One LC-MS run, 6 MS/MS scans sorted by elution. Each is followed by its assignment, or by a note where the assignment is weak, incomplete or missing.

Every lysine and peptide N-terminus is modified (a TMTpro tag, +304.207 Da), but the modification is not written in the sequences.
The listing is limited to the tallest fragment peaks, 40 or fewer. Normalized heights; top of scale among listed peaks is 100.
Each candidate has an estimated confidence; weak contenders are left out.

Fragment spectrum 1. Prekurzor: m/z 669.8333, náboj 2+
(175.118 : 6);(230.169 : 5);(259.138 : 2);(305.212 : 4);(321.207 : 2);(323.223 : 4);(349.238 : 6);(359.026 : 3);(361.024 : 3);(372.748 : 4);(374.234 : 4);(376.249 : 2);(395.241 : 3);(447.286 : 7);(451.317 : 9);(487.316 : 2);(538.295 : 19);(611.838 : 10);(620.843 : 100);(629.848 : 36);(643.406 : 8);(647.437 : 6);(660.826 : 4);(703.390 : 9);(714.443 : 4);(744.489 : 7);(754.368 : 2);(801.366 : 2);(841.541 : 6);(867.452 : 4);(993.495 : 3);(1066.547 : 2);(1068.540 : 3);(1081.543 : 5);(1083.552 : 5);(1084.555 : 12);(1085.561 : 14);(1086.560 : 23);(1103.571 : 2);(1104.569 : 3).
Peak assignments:
- 175.118: y1 +R
- 538.295: y4 +YVT
- 754.368: y6 +TD
- 867.452: y7 +L
- 801.366: b4
- 259.138: y2-NH3
- 487.316: b2-H3PO4
- 703.390: b4-H3PO4
- 620.843: parent-H3PO4++
- 660.826: parent-H2O++
- 305.212: cleaved tag
Plausible peptides:
- S[Phospho]LTDYVTR: secure, 99%
Order not shown by the fragments: T3-D4, Y5-T7

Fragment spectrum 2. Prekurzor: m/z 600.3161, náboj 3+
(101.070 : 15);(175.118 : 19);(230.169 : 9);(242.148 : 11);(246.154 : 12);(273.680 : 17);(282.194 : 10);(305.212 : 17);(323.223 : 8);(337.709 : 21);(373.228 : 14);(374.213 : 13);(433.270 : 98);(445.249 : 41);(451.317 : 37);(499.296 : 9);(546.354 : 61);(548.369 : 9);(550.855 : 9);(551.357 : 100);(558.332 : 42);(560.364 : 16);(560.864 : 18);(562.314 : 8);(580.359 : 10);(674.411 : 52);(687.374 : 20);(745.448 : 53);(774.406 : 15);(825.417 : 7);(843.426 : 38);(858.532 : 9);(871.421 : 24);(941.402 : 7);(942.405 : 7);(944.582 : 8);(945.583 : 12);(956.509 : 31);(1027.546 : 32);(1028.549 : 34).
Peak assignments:
- 175.118: y1 +R
- 246.154: y2 +A
- 374.213: y3 +Q
- 445.249: y4 +A
- 558.332: y5 +L
- 687.374: y6 +E
- 774.406: y7 +S
- 941.402: y8 +S[Phospho]
- 433.270: b1 +Q
- 546.354: b2 +L
- 674.411: b3 +Q
- 745.448: b4 +A
- 858.532: b5 +L
- 843.426: y8-H3PO4
- 956.509: y9-H3PO4
- 1027.546: y10-H3PO4
- 242.148: LQ internal
- 101.070: Imm-Q
- 305.212: cleaved tag
- 942.405: y8 isotope
- 1028.549: y10-H3PO4 isotope
Plausible peptides:
- QLQALS[Phospho]SELAQAR: probable, 90%
- QLQALSS[Phospho]ELAQAR: outside chance, 5%
These differ only in where the modification sits.
Order not shown by the fragments: none

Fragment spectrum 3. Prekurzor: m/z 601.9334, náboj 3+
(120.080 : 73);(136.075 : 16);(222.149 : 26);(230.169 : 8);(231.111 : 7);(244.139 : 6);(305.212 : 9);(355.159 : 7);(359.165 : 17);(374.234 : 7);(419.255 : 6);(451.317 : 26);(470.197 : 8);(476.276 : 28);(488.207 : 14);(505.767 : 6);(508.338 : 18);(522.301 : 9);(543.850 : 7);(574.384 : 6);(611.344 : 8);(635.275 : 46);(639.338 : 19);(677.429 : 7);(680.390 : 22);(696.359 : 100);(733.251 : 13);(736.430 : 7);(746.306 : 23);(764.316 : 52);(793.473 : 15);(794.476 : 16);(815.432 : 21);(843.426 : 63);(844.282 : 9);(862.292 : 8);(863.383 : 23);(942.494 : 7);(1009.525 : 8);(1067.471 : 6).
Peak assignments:
- 733.251: y5
- 862.292: y6 +E
- 419.255: b1 +N
- 476.276: b2 +G
- 639.338: b3 +Y
- 696.359: b4 +G
- 843.426: b5 +F
- 942.494: b6 +V
- 244.139: y2-H3PO4
- 359.165: y3-H3PO4
- 488.207: y4-H3PO4
- 635.275: y5-H3PO4
- 764.316: y6-H3PO4
- 844.282: y6-H2O
- 863.383: y7-H3PO4
- 1067.471: y9-H3PO4
- 611.344: a3
- 815.432: a5
- 120.080: Imm-F
- 136.075: Imm-Y
- 305.212: cleaved tag
Plausible peptides:
- NGYGFVEFEDS[Phospho]R: secure, 98%
Order not shown by the fragments: F8-R12

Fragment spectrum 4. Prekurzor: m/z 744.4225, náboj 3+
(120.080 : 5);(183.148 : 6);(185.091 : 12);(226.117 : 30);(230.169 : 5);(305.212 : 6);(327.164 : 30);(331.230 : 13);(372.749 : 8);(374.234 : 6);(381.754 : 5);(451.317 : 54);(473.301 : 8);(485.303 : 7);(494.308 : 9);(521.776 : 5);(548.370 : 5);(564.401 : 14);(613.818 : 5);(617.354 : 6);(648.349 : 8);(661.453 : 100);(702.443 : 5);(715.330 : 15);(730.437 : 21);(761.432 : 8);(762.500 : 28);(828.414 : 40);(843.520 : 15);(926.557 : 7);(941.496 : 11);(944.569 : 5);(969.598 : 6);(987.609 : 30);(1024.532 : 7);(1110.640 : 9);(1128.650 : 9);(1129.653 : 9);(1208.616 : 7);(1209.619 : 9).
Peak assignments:
- 451.317: y1 +K
- 564.401: y2 +I
- 661.453: y3 +P
- 331.230: y3++
- 762.500: y4 +T
- 381.754: y4++
- 987.609: y6 +PQ
- 494.308: y6++
- 715.330: b4
- 828.414: b5 +L
- 941.496: b6 +L
- 372.749: y4-H2O++
- 969.598: y6-H2O
- 485.303: y6-H2O++
- 473.301: b2-H3PO4
- 617.354: b4-H3PO4
- 730.437: b5-H3PO4
- 843.520: b6-H3PO4
- 944.569: b7-H3PO4
- 1024.532: b7-H2O
- 226.117: PQ internal
- 327.164: TPQ internal
- 305.212: cleaved tag
Plausible peptides:
- S[Phospho]VSGLLTTTPQTPIK: favoured, 80%
- SVS[Phospho]GLLTTTPQTPIK: outside chance, 20%
These differ only in where the modification sits.

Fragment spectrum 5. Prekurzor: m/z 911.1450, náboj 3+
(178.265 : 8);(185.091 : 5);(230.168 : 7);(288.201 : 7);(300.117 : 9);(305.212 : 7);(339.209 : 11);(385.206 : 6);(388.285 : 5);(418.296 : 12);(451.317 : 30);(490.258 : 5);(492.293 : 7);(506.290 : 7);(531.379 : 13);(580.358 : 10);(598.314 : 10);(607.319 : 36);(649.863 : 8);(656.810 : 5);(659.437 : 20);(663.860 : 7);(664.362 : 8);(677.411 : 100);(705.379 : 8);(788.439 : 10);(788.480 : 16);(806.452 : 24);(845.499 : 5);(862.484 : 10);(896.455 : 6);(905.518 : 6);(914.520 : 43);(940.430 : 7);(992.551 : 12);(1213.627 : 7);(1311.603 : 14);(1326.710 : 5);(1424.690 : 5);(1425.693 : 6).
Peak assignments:
- 451.317: y1 +K
- 580.358: y2 +E
- 677.411: y3 +P
- 339.209: y3++
- 806.452: y4 +E
- 905.518: y5 +V
- 992.551: y6 +S
- 418.296: b1 +L
- 531.379: b2 +L
- 659.437: b3 +Q
- 788.480: b4 +E
- 845.499: b5 +G
- 1311.603: b9
- 1424.690: b10 +I
- 788.439: y4-H2O
- 914.520: b6-H3PO4
- 1213.627: b9-H3PO4
- 1326.710: b10-H3PO4
- 185.091: PS internal
- 300.117: PSD internal
- 305.212: cleaved tag
- 1425.693: b10 isotope
Plausible peptides:
- LLQEGS[Phospho]PSDITTLSVEPEK: secure, 98%
Order not shown by the fragments: S6-D9, T11-L13

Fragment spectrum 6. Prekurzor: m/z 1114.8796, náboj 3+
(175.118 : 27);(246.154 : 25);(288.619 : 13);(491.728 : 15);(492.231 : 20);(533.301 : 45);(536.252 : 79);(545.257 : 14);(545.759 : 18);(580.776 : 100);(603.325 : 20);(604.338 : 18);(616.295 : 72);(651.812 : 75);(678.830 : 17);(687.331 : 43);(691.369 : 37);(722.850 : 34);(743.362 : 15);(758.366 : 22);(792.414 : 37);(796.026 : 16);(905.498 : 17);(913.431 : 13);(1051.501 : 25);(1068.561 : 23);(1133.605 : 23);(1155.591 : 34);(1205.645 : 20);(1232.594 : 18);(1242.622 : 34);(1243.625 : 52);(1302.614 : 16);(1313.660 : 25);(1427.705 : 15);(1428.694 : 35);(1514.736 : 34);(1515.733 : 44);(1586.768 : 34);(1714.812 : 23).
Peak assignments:
- 175.118: y1 +R
- 246.154: y2 +A
- 533.301: y5 +SSL
- 604.338: y6 +A
- 691.369: y7 +S
- 792.414: y8 +T
- 905.498: y9 +L
- 1068.561: y10 +Y
- 1155.591: y11 +S
- 1242.622: y12 +S
- 1313.660: y13 +A
- 1427.705: y14 +N
- 1514.736: y15 +S
- 1714.812: y17 +EA
- 743.362: b4
- 1302.614: b11
- 1515.733: b14 +AAA
- 913.431: b6-H2O
- 1133.605: b10-H3PO4
- 1243.625: y12 isotope
Plausible peptides:
- S[Phospho]GTISTSAAAAAAALEASNASSYLTSASSLAR: favoured, 80%
- SGT[Phospho]ISTSAAAAAAALEASNASSYLTSASSLAR: outside chance, 15%
These differ only in where the modification sits.

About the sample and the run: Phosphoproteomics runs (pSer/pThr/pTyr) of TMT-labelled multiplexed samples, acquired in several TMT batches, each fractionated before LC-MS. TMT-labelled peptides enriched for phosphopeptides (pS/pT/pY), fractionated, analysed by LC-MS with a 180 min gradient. Sample conditions: fraction: 7. The proteins underwent trypsin digestion. Fragmentation by HCD.